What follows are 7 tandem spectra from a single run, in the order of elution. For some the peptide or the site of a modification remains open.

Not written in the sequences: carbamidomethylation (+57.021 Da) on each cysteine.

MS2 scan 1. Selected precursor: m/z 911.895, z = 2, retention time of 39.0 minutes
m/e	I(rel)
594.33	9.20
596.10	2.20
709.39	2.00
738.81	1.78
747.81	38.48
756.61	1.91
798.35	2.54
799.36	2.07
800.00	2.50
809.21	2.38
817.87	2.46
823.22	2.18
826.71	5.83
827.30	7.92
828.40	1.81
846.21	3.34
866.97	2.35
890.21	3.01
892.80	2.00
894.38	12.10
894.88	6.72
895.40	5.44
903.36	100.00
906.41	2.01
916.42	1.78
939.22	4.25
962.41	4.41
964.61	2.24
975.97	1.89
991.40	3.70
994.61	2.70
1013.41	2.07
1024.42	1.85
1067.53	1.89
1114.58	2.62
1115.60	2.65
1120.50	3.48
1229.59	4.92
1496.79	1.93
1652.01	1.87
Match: GLGTPNYCNHDTSCAR
Match confidence: 0.90
Annotation: p-H2O++ = 903.36, y12++ = 747.81, y5 = 594.33, b11 = 1229.59, y9 = 1120.50, b10 = 1114.58, y13++ = 798.35, y14-H2O++ = 817.87, y6 = 709.39

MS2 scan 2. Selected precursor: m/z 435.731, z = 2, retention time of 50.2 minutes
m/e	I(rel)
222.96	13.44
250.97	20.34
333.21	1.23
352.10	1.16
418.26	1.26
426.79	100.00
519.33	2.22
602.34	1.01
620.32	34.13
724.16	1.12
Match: SYTSVWK
Match confidence: 0.85
Other possibilities: none of these, probability 0.15
Annotation: p-H2O++ = 426.79, y5 = 620.32, b2 = 250.97, a2 = 222.96, y4 = 519.33, y2 = 333.21, b3 = 352.10, y5-H2O = 602.34

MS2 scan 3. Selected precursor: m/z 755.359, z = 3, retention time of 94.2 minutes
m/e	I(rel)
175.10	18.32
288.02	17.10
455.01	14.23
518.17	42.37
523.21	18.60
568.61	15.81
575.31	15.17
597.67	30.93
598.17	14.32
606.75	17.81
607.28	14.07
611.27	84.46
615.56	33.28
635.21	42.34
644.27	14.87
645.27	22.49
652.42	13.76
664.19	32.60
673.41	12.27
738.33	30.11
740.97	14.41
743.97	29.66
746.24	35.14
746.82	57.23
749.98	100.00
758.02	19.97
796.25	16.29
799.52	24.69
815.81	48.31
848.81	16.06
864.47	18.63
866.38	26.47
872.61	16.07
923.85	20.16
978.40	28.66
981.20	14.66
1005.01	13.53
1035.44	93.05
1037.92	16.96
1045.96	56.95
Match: EKNGAETTLVSVGGGDNTDMIR
Match confidence: 0.90
Annotation: y10 = 1035.44, y12++ = 611.27, b21++ = 1045.96, b17++ = 815.81, y10++ = 518.17, y5 = 635.21, b12++ = 615.56, y9 = 978.40, b18++ = 866.38, b19++ = 923.85, y7 = 864.47, y1 = 175.10, b12-NH3++ or b12-H2O++ = 606.75, b13++ = 644.27

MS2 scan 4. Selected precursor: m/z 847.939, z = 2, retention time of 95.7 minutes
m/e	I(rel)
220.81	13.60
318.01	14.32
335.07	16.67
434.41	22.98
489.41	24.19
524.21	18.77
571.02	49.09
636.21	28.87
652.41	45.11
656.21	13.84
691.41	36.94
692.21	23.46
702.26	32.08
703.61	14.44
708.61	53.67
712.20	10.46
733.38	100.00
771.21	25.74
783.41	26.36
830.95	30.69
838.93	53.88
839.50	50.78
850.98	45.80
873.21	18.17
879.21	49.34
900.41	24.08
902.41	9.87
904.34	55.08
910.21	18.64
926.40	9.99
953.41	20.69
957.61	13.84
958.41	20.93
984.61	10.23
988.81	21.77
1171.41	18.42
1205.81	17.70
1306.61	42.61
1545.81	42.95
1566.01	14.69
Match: unknown

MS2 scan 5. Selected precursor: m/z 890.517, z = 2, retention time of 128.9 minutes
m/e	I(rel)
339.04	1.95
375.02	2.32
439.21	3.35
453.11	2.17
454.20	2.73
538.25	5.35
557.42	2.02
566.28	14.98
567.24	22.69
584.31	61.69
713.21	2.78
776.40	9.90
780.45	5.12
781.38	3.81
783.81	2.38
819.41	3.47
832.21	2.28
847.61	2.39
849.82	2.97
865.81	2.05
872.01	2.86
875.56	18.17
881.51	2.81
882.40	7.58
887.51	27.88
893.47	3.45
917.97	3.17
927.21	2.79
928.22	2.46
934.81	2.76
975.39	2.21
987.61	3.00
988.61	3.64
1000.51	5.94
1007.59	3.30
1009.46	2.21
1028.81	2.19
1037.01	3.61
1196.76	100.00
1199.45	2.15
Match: EVQNIPVIPSGSLALDK
Match confidence: 0.90
Annotation: y12 = 1196.76, b5 = 584.31, y9 = 887.51, b5-NH3 = 567.24, b8-H2O = 875.56, b5-H2O = 566.28, y15++ = 776.40, y10 = 1000.51, b7 = 780.45, b8 = 893.47, p-H2O++ = 881.51, b4-NH3 = 454.20, b3-H2O = 339.04

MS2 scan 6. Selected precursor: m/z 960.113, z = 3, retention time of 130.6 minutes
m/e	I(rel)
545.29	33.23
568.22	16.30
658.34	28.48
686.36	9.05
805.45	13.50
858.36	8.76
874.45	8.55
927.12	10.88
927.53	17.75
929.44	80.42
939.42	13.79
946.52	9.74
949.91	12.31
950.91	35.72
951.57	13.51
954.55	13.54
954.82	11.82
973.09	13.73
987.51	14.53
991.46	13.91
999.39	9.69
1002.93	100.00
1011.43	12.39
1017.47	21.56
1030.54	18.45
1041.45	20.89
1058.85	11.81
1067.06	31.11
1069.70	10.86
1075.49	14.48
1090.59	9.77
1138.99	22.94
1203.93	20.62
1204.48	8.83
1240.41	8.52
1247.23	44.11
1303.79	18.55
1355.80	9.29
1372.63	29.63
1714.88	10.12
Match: TGNISICQFPNTEDIELAEKDENLK
Match confidence: 0.90
Annotation: y17++ or b18++ = 1002.93, y16++ = 929.44, y21++ = 1247.23, y18++ or b19++ = 1067.06, b12-H2O++ = 658.34, y20++ = 1203.93, y22++ = 1303.79, b6-H2O = 568.22, p-H2O+++ = 954.55, a10 = 1090.59, y8 = 946.52, a11 = 1204.48, y7-NH3 = 858.36, b8 = 874.45

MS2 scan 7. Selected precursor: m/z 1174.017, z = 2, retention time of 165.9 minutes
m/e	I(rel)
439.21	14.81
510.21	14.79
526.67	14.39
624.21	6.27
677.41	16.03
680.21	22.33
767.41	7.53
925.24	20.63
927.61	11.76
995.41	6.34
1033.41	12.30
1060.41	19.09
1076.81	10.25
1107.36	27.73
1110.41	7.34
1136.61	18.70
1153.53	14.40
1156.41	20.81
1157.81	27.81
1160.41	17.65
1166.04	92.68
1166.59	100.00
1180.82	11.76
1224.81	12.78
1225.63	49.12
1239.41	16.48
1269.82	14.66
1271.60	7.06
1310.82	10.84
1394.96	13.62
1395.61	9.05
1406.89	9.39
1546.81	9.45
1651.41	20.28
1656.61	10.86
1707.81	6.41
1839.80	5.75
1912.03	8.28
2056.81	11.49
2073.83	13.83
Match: (pyro)-QTYDSVM(ox)EGIADIGTSGLAYTR
Match confidence: 0.90
Annotation: a11 = 1166.59, y6 = 680.21, y9 or a8 = 925.24, y11-NH3 = 1136.61, b6 = 677.41, y3 = 439.21, y4 = 510.21, y11 = 1153.53, y14 = 1394.96, y12 = 1224.81, y7 = 767.41, b17-NH3 = 1707.81, y18-NH3 = 1839.80

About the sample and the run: Source organism: Desulfococcus multivorans DSM 2059. Proteogenomic study of how Desulfobacteraceae sulfate-reducing bacteria achieve nutritional versatility. Desulfococcus multivorans 1be1 was grown on many single substrates (17 conditions), and whole-cell soluble proteomes from three biological replicates per substrate were profiled by shotgun LC-MS/MS to find substrate-specific and constitutive proteins. Cell pellets lysed in urea/thiourea buffer, reduced (DTT), alkylated (iodoacetamide), trypsin in-solution digest; nanoLC trap-column with 25 cm C18, 240-min gradient; captive spray ESI, amaZon speed ETD ion trap, positive mode, top-20 MS/MS. Conditions of this sample: strain: 1be1 (DSM 2059); material: cells; extract: whole-cell lysate, tryptic digest (soluble proteins, shotgun). Proteolytic enzyme: trypsin. These spectra were measured on Bruker Daltonics amaZon series. The fragment scans are low resolution (about ±0.5 m/z).